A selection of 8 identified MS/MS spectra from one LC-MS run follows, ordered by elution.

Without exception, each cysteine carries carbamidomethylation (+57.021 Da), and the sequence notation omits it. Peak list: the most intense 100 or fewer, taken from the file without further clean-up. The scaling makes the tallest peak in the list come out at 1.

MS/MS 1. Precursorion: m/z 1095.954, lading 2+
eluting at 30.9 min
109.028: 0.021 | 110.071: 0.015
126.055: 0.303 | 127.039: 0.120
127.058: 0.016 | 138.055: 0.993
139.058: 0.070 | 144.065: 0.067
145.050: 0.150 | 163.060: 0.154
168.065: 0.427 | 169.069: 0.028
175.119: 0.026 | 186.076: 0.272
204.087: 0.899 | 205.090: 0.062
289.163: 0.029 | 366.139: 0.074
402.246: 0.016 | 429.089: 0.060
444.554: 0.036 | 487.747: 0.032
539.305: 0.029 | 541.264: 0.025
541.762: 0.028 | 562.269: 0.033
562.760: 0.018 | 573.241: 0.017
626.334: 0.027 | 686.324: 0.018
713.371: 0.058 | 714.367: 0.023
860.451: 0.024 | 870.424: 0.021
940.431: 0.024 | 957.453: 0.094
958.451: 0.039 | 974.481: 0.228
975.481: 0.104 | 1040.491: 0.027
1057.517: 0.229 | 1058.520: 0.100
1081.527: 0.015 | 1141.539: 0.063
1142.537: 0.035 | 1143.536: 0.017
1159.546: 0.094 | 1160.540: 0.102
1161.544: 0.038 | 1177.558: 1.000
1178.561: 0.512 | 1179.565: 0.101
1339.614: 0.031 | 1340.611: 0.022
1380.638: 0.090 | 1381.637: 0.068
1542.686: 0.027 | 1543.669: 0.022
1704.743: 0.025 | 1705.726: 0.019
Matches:
  N[+1216.4229]FSSHINR: 0.90
Explained intensity: 73%; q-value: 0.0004; Protein: 5'-3' exonuclease PLD4 (Pld4, Q8BG07); Taxon: Mus musculus
Marked peaks:
mz,ion
1177.56,Y1
138.06,oxonium HexNAc fragment
204.09,oxonium HexNAc
1178.56,Y1 isotope
168.07,oxonium HexNAc-2H2O
186.08,oxonium HexNAc-H2O
974.48,Y0
975.48,Y0 isotope
1179.57,Y1 2nd isotope
1380.64,Y2
366.14,oxonium HexHexNAc
139.06,oxonium HexNAc fragment isotope
1381.64,Y2 isotope
144.07,oxonium HexNAc fragment
205.09,oxonium HexNAc isotope
713.37,y6
487.75,Y0^2
539.31,y4
289.16,y2
169.07,oxonium HexNAc-2H2O isotope
626.33,y5
1542.69,Y3
175.12,y1
1704.74,Y4
860.45,y7
686.32,b6
573.24,b5
402.25,y3
110.07,imm H

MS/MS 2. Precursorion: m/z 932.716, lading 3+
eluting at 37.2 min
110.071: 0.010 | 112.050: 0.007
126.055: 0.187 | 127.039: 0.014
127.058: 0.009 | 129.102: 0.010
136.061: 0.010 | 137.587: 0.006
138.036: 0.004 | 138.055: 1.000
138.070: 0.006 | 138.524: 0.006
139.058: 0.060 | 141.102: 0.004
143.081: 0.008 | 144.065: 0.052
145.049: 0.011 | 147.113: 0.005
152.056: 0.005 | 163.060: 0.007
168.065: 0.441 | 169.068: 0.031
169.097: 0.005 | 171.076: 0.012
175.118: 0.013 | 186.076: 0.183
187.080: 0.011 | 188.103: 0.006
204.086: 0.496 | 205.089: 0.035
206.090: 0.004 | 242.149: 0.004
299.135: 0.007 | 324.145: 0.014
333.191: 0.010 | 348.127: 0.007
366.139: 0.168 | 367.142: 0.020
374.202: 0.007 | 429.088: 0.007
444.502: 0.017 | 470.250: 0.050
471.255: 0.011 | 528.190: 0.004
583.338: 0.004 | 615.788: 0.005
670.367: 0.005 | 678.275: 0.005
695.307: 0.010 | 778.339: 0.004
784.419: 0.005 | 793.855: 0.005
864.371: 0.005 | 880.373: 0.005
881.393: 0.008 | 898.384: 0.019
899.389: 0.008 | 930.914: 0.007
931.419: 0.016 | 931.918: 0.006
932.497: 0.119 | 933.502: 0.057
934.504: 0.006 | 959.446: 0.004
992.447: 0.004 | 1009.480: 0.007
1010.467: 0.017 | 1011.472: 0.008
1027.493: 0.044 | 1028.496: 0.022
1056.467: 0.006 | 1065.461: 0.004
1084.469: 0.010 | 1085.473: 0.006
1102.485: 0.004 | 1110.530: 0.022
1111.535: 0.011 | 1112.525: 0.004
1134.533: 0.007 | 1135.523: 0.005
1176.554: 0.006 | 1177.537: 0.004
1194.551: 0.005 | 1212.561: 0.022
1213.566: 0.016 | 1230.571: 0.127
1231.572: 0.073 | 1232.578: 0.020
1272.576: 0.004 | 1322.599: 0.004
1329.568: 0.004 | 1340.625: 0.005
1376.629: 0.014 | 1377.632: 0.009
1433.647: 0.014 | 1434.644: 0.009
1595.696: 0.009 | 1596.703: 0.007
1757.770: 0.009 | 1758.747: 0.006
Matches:
  EN[+1768.6395]NSIHWK: 0.90
Explained intensity: 77%; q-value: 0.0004
Marked peaks:
mz,ion
138.06,oxonium HexNAc fragment
204.09,oxonium HexNAc
168.07,oxonium HexNAc-2H2O
186.08,oxonium HexNAc-H2O
366.14,oxonium HexHexNAc
1230.57,Y1
1231.57,Y1 isotope
139.06,oxonium HexNAc fragment isotope
144.07,oxonium HexNAc fragment
470.25,y3
1027.49,Y0
205.09,oxonium HexNAc isotope
169.07,oxonium HexNAc-2H2O isotope
1028.50,Y0 isotope
367.14,oxonium HexHexNAc isotope
1232.58,Y1 2nd isotope
324.15,int(HW)
1376.63,Y1+Fuc
1433.65,Y2
187.08,oxonium HexNAc-H2O isotope
471.26,y3 isotope
695.31,b6
110.07,imm H
129.10,y1-18
1377.63,Y1+Fuc isotope
1434.64,Y2 isotope

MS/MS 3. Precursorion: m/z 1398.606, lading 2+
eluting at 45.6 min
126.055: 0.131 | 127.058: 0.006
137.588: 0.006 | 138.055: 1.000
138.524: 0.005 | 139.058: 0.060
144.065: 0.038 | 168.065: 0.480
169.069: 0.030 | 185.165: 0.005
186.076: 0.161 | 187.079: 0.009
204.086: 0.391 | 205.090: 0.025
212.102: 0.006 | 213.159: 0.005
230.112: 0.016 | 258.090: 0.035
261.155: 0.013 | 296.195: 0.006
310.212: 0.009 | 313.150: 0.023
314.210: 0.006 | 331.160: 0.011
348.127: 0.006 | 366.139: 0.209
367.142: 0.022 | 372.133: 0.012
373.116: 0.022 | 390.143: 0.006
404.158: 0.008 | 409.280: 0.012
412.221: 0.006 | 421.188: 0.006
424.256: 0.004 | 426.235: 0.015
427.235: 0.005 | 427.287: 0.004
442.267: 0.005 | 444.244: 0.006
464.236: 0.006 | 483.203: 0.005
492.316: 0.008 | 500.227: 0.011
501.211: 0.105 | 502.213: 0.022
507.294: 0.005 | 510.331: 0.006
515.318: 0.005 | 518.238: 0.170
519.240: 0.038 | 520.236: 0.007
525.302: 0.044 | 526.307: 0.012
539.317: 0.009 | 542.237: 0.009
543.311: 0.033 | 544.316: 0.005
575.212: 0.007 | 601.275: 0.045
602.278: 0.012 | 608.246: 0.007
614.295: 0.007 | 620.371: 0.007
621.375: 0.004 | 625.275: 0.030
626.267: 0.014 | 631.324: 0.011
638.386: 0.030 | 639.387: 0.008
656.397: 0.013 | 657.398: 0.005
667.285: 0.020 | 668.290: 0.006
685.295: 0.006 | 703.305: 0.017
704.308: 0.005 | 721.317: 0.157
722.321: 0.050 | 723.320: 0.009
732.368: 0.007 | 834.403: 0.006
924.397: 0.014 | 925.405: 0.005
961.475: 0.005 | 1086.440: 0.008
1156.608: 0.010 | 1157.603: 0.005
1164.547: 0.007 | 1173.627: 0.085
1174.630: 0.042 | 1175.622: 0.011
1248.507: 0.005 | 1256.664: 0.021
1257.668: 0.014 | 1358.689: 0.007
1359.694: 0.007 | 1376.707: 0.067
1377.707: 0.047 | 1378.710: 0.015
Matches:
  LVTQTIPCN[+1622.5816]K: 0.90
Explained intensity: 79%; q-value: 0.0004; Protein: ADP-ribosyl cyclase/cyclic ADP-ribose hydrolase 1 (Cd38, P56528); Taxon: Mus musculus
Marked peaks:
mz,ion
138.06,oxonium HexNAc fragment
168.07,oxonium HexNAc-2H2O
204.09,oxonium HexNAc
366.14,oxonium HexHexNAc
518.24,y4
186.08,oxonium HexNAc-H2O
501.21,y4-17
1173.63,Y0
1376.71,Y1
139.06,oxonium HexNAc fragment isotope
1377.71,Y1 isotope
525.30,b5-18
1174.63,Y0 isotope
144.07,oxonium HexNAc fragment
519.24,y4 isotope
258.09,int(PC)
543.31,b5
169.07,oxonium HexNAc-2H2O isotope
638.39,b6-18
205.09,oxonium HexNAc isotope
313.15,int(TQT-18)
502.21,y4-17 isotope
367.14,oxonium HexHexNAc isotope
230.11,int(TQ)
1378.71,Y1 2nd isotope
261.16,y2
656.40,b6
372.13,int(PCN)
526.31,b5-18 isotope
631.32,y5
331.16,int(TQT)
500.23,y4-18
187.08,oxonium HexNAc-H2O isotope
639.39,b6-18 isotope
444.24,int(TQTI)
212.10,int(TQ-18)
515.32,a5
544.32,b5 isotope
657.40,b6 isotope

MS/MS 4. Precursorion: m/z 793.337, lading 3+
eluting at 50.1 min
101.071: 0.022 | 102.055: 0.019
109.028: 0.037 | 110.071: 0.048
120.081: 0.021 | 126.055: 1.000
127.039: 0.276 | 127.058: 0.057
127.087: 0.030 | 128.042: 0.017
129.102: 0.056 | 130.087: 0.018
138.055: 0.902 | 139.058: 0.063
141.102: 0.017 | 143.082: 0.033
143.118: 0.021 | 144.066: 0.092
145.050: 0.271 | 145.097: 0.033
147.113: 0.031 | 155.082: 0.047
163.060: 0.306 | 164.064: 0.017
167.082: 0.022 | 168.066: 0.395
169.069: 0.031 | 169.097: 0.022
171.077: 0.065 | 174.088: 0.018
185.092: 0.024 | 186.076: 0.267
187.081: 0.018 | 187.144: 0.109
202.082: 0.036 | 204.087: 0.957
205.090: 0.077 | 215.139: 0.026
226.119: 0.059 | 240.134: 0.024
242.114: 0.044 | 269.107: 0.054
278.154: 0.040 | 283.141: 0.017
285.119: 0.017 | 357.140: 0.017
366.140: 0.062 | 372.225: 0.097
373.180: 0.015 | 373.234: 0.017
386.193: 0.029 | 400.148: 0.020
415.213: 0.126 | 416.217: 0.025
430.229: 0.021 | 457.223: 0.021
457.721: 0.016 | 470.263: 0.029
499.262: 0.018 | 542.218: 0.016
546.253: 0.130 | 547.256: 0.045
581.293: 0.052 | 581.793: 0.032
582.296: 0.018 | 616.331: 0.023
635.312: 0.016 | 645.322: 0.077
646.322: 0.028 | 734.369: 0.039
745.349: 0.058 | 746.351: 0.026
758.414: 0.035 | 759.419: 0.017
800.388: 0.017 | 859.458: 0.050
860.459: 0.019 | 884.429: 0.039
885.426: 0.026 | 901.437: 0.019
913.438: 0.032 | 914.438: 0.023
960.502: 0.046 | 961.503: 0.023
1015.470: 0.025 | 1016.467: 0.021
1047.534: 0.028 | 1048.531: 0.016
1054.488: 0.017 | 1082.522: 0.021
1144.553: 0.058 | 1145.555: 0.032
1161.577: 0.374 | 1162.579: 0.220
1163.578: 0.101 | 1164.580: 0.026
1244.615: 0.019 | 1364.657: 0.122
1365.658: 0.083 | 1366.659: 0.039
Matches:
  N[+1216.4229]STTLVMHMK: 0.90
Explained intensity: 62%; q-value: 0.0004; Protein: Prolow-density lipoprotein receptor-related protein 1 (Lrp1, Q91ZX7); Taxon: Mus musculus
Marked peaks:
mz,ion
204.09,oxonium HexNAc
138.06,oxonium HexNAc fragment
168.07,oxonium HexNAc-2H2O
1161.58,Y0
186.08,oxonium HexNAc-H2O
1162.58,Y0 isotope
546.25,y4
415.21,y3
1364.66,Y1
187.14,int(TL-28)
1163.58,Y0 2nd isotope
144.07,oxonium HexNAc fragment
1365.66,Y1 isotope
645.32,y5
205.09,oxonium HexNAc isotope
139.06,oxonium HexNAc fragment isotope
366.14,oxonium HexHexNAc
129.10,y1-18
269.11,int(MH)
581.29,Y0^2
859.46,y7
110.07,imm H
960.50,y8
547.26,y4 isotope
278.15,y2
1366.66,Y1 2nd isotope
884.43,b8
202.08,b2
581.79,Y0^2 isotope
147.11,y1
169.07,oxonium HexNAc-2H2O isotope
1047.53,y9
646.32,y5 isotope
1164.58,Y0 3rd isotope
885.43,b8 isotope
215.14,int(TL)
1015.47,b9
416.22,y3 isotope
616.33,b6
961.50,y8 isotope
1016.47,b9 isotope
430.23,y7^2
400.15,int(MHM)
860.46,y7 isotope
174.09,a2
187.08,oxonium HexNAc-H2O isotope
582.30,Y0^2 2nd isotope
130.09,y1-17
285.12,b3-18
1048.53,y9 isotope

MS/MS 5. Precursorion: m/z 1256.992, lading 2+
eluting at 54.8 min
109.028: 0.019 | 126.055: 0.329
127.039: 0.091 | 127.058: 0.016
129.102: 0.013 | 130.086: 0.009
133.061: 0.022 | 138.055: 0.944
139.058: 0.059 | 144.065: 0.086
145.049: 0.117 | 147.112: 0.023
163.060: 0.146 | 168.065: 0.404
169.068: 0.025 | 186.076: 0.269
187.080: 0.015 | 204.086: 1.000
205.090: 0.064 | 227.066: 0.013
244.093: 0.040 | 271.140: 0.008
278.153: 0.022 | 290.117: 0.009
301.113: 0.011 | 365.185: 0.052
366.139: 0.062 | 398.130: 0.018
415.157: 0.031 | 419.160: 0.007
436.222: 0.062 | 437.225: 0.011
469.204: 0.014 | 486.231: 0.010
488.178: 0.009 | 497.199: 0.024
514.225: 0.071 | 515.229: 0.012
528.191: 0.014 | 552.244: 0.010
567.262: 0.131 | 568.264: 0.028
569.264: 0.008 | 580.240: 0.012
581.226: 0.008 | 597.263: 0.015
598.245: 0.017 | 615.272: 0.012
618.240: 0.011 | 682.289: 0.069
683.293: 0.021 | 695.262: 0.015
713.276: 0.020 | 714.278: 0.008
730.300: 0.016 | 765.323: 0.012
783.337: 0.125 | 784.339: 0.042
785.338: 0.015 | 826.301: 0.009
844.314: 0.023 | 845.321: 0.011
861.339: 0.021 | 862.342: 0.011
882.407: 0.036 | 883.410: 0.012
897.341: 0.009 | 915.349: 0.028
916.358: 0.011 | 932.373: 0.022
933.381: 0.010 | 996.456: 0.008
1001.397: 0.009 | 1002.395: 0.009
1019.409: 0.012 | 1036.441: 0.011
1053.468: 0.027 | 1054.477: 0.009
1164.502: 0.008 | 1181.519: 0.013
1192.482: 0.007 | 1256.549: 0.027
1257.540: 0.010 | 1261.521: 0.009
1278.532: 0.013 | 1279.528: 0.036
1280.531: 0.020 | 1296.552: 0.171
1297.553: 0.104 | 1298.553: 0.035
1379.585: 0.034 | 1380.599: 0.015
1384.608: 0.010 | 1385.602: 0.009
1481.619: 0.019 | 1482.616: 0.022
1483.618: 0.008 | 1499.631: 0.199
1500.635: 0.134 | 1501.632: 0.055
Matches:
  DQGN[+1216.4229]VTDMASMK: 0.90
Explained intensity: 81%; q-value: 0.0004; Protein: Phospholipase B-like 1 (Plbd1, Q8VCI0); Taxon: Mus musculus
Marked peaks:
mz,ion
204.09,oxonium HexNAc
138.06,oxonium HexNAc fragment
168.07,oxonium HexNAc-2H2O
186.08,oxonium HexNAc-H2O
1499.63,Y1
1296.55,Y0
1500.64,Y1 isotope
567.26,y5
783.34,y7
1297.55,Y0 isotope
144.07,oxonium HexNAc fragment
514.23,b5
682.29,y6
205.09,oxonium HexNAc isotope
366.14,oxonium HexHexNAc
436.22,y4
139.06,oxonium HexNAc fragment isotope
1501.63,Y1 2nd isotope
365.19,y3
784.34,y7 isotope
244.09,b2
882.41,y8
1298.55,Y0 2nd isotope
415.16,b4
568.26,y5 isotope
915.35,b9-17
1053.47,y10
169.07,oxonium HexNAc-2H2O isotope
497.20,b5-17
844.31,b8-17
147.11,y1
278.15,y2
932.37,b9
861.34,b8
683.29,y6 isotope
713.28,b7-17
398.13,b4-17
598.25,b6-17
730.30,b7
187.08,oxonium HexNAc-H2O isotope
785.34,y7 2nd isotope
597.26,b6-18
528.19,oxonium Hex2HexNAc
129.10,y1-18
1181.52,y11
227.07,b2-17
883.41,y8 isotope
765.32,y7-18
515.23,b5 isotope
1019.41,b10
615.27,b6
916.36,b9-17 isotope
437.23,y4 isotope
1036.44,y10-17
862.34,b8 isotope
301.11,b3
845.32,b8-17 isotope
933.38,b9 isotope
486.23,a5
290.12,int(MAS)
1054.48,y10 isotope
569.26,y5 2nd isotope
271.14,int(GNV)
714.28,b7-17 isotope
419.16,int(TDMA)

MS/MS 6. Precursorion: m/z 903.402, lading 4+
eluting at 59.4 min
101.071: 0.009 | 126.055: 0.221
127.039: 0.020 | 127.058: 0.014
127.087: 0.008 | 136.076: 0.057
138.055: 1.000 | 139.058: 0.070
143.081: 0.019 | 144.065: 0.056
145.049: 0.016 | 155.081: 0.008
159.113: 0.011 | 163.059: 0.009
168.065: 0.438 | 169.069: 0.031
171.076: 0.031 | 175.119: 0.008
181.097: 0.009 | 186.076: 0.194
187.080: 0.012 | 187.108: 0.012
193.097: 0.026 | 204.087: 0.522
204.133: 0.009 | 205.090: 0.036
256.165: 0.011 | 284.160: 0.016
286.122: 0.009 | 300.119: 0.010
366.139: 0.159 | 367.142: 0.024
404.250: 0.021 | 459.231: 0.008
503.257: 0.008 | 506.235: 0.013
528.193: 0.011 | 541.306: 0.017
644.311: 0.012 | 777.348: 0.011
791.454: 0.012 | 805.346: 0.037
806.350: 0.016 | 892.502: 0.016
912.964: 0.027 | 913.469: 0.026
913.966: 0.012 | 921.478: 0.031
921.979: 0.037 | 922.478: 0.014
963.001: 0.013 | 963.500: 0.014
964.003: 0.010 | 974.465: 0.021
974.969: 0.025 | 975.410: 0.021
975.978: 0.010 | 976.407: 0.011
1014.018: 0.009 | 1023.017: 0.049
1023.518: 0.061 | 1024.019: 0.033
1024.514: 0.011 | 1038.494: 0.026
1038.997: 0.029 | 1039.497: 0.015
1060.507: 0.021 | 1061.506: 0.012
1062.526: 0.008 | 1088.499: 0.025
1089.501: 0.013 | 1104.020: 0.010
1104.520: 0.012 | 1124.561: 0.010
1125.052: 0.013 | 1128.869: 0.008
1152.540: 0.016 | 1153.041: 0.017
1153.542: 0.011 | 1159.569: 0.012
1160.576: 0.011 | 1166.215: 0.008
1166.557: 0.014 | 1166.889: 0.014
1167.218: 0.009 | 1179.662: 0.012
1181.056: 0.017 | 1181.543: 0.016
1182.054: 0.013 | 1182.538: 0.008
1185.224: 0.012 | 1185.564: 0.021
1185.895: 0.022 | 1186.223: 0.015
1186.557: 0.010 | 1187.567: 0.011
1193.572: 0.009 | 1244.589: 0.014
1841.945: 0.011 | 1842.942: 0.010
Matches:
  SVAQNYSSITHLHSIGK plus an N-glycan near 1769 Da; its composition is open: 0.90
Marked peaks:
mz,ion
138.06,oxonium HexNAc fragment
204.09,oxonium HexNAc
168.07,oxonium HexNAc-2H2O
186.08,oxonium HexNAc-H2O
366.14,oxonium HexHexNAc
139.06,oxonium HexNAc fragment isotope
1023.52,Y1^2 isotope
136.08,imm Y
144.07,oxonium HexNAc fragment
1023.02,Y1^2
921.98,Y0^2 isotope
205.09,oxonium HexNAc isotope
1024.02,Y1^2 2nd isotope
169.07,oxonium HexNAc-2H2O isotope
921.48,Y0^2
367.14,oxonium HexHexNAc isotope
404.25,y4
541.31,y5
892.50,y8
922.48,Y0^2 2nd isotope
791.45,y7
187.08,oxonium HexNAc-H2O isotope
187.11,b2
528.19,oxonium Hex2HexNAc
1841.95,Y0
159.11,y3^2
1024.51,Y1^2 3rd isotope
1842.94,Y0 isotope
101.07,imm Q

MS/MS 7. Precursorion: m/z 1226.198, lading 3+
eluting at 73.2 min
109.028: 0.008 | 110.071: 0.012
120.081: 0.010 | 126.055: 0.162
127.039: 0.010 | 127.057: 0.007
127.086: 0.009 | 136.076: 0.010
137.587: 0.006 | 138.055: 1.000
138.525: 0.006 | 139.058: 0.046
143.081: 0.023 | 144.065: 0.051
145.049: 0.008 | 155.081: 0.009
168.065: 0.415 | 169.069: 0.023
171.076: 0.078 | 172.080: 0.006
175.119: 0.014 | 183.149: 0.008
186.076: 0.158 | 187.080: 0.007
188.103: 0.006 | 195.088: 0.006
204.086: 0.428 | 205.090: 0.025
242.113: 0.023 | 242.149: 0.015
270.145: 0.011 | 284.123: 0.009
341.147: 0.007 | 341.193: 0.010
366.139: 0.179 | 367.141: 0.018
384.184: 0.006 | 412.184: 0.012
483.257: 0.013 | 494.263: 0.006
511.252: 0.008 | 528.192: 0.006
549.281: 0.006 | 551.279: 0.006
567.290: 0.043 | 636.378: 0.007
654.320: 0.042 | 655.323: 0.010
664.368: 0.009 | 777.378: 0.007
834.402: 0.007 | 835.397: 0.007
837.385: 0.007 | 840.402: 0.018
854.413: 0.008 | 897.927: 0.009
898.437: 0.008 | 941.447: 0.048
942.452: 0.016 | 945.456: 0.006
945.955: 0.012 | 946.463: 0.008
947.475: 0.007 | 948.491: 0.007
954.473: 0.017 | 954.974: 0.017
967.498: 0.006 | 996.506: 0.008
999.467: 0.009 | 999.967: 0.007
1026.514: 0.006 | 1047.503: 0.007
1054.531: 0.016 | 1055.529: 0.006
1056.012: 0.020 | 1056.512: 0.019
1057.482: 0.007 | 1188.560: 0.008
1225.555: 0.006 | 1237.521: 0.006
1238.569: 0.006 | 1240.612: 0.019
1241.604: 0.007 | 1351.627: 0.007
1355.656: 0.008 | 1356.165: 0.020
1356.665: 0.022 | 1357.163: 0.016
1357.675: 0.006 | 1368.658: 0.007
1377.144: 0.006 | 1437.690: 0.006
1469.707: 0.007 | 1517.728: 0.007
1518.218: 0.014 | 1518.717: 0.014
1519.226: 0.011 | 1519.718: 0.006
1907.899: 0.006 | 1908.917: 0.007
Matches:
  IPNNTQWITWSPEGHK plus an N-glycan near 1769 Da; its composition is open: 0.90
Marked peaks:
mz,ion
138.06,oxonium HexNAc fragment
204.09,oxonium HexNAc
168.07,oxonium HexNAc-2H2O
366.14,oxonium HexHexNAc
186.08,oxonium HexNAc-H2O
144.07,oxonium HexNAc fragment
941.45,y8
139.06,oxonium HexNAc fragment isotope
567.29,y5
654.32,y6
205.09,oxonium HexNAc isotope
169.07,oxonium HexNAc-2H2O isotope
1056.01,Y1^2
1240.61,y10
1056.51,Y1^2 isotope
840.40,y7
367.14,oxonium HexHexNAc isotope
954.47,Y0^2
954.97,Y0^2 isotope
1054.53,y9
942.45,y8 isotope
110.07,imm H
341.19,y3
655.32,y6 isotope
284.12,int(PEG)
1241.60,y10 isotope
187.08,oxonium HexNAc-H2O isotope
195.09,int(GH)
1055.53,y9 isotope

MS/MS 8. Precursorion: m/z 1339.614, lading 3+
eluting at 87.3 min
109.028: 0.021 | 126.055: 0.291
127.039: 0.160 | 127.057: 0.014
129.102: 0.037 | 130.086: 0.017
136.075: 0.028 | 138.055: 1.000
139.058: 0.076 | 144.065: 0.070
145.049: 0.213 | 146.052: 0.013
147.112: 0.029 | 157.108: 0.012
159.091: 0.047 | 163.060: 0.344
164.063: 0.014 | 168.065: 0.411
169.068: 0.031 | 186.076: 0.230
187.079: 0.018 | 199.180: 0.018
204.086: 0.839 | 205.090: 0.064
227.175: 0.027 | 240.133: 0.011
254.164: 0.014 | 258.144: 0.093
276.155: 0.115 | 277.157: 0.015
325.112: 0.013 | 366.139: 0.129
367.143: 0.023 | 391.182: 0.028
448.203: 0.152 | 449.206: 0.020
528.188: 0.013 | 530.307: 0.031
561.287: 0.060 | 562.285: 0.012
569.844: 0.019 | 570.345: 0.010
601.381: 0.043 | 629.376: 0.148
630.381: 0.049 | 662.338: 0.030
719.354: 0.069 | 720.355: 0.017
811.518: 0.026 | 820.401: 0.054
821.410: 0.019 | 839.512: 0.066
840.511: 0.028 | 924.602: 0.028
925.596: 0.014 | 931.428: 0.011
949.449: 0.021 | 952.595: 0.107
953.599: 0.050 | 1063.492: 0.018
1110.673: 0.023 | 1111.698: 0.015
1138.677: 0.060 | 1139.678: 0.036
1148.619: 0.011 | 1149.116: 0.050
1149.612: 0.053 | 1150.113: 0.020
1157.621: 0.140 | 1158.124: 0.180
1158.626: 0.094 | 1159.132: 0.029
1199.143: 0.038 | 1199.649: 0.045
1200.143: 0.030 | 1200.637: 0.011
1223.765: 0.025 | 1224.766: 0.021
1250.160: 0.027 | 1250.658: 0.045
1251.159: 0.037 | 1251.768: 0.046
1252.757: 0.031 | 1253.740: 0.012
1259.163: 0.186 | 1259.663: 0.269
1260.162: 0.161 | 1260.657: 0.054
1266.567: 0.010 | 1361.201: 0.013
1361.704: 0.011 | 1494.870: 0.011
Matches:
  RPYIVPILWLN[+1702.5813]ETGTIGDEK: 0.90
Explained intensity: 78%; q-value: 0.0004; Protein: Platelet glycoprotein 4 (Cd36, Q08857); Taxon: Mus musculus
Marked peaks:
mz,ion
138.06,oxonium HexNAc fragment
204.09,oxonium HexNAc
168.07,oxonium HexNAc-2H2O
1259.66,Y1^2 isotope
186.08,oxonium HexNAc-H2O
1259.16,Y1^2
1158.12,Y0^2 isotope
1260.16,Y1^2 2nd isotope
448.20,y4
629.38,b5
1157.62,Y0^2
366.14,oxonium HexHexNAc
276.16,y2
952.60,b8
1158.63,Y0^2 2nd isotope
258.14,y2-18
139.06,oxonium HexNAc fragment isotope
144.07,oxonium HexNAc fragment
719.35,y7
839.51,b7
205.09,oxonium HexNAc isotope
1138.68,b9
561.29,y5
1260.66,Y1^2 3rd isotope
820.40,y8
953.60,b8 isotope
630.38,b5 isotope
159.09,imm W
1251.77,b10
601.38,a5
129.10,y1-18
1139.68,b9 isotope
530.31,b4
169.07,oxonium HexNAc-2H2O isotope
662.34,y6
1159.13,Y0^2 3rd isotope
147.11,y1
391.18,y3
840.51,b7 isotope
924.60,a8
136.08,imm Y
227.18,int(IL)
811.52,a7
1223.77,a10
367.14,oxonium HexHexNAc isotope
1110.67,a9
949.45,y9
1224.77,a10 isotope
449.21,y4 isotope
821.41,y8 isotope
569.84,b9^2
1063.49,y10
187.08,oxonium HexNAc-H2O isotope
199.18,int(IL-28)
130.09,y1-17
720.36,y7 isotope
277.16,y2 isotope
254.16,b2
528.19,oxonium Hex2HexNAc
562.29,y5 isotope
931.43,y9-18
570.35,b9^2 isotope

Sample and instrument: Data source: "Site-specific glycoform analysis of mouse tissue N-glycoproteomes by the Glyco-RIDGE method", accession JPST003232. Species sampled: Mus musculus. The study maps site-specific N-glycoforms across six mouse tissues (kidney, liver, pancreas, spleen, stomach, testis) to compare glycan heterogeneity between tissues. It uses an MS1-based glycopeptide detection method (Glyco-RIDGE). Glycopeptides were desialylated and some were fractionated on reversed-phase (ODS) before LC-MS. Experimental condition: material: spleen. The enzyme used for digestion was trypsin. Note that the instrument was LTQ Orbitrap Velos.